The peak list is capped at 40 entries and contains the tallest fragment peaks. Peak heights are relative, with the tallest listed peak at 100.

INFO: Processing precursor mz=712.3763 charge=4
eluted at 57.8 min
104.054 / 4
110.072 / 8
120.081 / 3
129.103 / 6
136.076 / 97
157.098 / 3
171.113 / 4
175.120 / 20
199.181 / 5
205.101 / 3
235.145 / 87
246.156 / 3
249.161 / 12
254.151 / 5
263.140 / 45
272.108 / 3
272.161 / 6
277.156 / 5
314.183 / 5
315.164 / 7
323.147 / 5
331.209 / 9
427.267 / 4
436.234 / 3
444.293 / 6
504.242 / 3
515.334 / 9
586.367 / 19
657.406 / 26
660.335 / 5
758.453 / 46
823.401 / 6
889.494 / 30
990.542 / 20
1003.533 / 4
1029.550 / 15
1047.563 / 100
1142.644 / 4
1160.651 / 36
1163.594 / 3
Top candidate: QGHIIVTPDNGTLTHVNLLYGVEEAR - 90%
Formula: C125H200N36O40
Calculated mass: 2845.4723 Da
Explained intensity: 24%
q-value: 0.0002
Order not shown by the fragments: Q1-H3, I5-V16, N17-L19, G21-V22
Peaks accounted for: H immonium at 110.072, Y immonium at 136.076, y1 at 175.120, y2 at 246.156, int GTL-H2O at 254.151, int GTL at 272.161, b3 at 323.147, b4 at 436.234, y4 at 504.242, y6 at 660.335, y7 at 823.401, b19-H2O++ at 1003.533, y10 at 1163.594
Apparently also in the isolation window: VYIGTMTAAALGVR, 2+, precursor 711.89. Ions: b2 at 263.140, y3 at 331.209, y4 at 444.293, y5 at 515.334, y6 at 586.367, y7 at 657.406, y8 at 758.453, y9 at 889.494, y10 at 990.542, y11 at 1047.563, y12 at 1160.651

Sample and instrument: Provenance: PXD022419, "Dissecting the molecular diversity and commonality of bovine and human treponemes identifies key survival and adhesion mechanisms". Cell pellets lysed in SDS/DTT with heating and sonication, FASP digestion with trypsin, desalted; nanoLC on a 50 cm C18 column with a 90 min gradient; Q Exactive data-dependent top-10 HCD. Sample conditions: material: cell pellet. Proteolysis was carried out with trypsin. Mass spectrometer used: Q Exactive.